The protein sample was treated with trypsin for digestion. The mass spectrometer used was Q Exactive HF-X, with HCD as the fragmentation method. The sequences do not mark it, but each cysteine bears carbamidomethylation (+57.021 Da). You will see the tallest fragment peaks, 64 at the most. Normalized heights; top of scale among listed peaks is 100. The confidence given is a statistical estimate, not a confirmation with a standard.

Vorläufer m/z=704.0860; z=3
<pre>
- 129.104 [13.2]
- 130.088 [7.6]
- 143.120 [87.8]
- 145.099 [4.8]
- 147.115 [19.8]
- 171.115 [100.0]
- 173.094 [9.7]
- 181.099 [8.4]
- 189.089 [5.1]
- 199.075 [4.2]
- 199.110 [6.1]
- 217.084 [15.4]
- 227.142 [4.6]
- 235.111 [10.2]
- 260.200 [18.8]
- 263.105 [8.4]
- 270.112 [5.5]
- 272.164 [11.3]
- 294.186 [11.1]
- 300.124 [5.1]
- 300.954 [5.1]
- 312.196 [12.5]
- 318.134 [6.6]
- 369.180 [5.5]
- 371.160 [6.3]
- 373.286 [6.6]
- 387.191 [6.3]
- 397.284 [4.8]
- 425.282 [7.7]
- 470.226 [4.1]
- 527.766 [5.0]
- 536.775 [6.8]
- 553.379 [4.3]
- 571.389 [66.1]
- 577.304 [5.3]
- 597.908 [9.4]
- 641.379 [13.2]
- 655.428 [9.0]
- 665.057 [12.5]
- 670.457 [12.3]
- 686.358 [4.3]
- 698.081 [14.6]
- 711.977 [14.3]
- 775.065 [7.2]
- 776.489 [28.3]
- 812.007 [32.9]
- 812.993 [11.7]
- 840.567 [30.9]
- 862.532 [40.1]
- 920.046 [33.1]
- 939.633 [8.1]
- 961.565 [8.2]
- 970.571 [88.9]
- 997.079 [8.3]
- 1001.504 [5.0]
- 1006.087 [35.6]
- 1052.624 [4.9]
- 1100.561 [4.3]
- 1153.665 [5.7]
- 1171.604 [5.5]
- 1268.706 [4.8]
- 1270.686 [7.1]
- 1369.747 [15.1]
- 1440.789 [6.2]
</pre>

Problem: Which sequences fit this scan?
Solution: VATDTAELDRVVGLVPTLLK, 99%

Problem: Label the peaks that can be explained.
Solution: 171.115 [b2+], 970.571 [y18++], 143.120 [a2+], 571.389 [y5+], 862.532 [y16++], 1006.087 [y19++], 920.046 [y17++], 812.007 [y15++], 840.567 [y8+], 776.489 [y14++], 147.115 [y1+], 260.200 [y2+], 217.084 [int TD], 698.081 [precursor-H2O+++], 129.104 [y1-H2O+], 312.196 [int PTL], 670.457 [y6+], 272.164 [b3+], 294.186 [int PTL-H2O], 173.094 [int AT], 597.908 [y11++], 655.428 [y12++], 181.099 [int PT-H2O], 997.079 [y19-H2O++], 961.565 [y18-H2O++], 939.633 [y9+], 425.282 [int PTLL], 130.088 [y1-NH3+], 1270.686 [b12+], 536.775 [b10++], 318.134 [int TDT], 373.286 [y3+], 387.191 [b4+], 1440.789 [b14+], 199.110 [int PT], 1171.604 [b11+], 369.180 [b4-H2O+], 577.304 [b11-H2O++], 300.124 [int TDT-H2O], 189.089 [int TD-CO], 527.766 [b10-H2O++], 145.099 [int AT-CO], 553.379 [y5-H2O+], 199.075 [int TD-H2O], 470.226 [b5-H2O+]

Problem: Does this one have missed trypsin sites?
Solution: Yes, 1: after R10.

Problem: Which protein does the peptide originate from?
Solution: Septation ring formation regulator EzrA (ezrA, A0AAW9JUH8, Carnobacterium maltaromaticum), residues 204 to 223.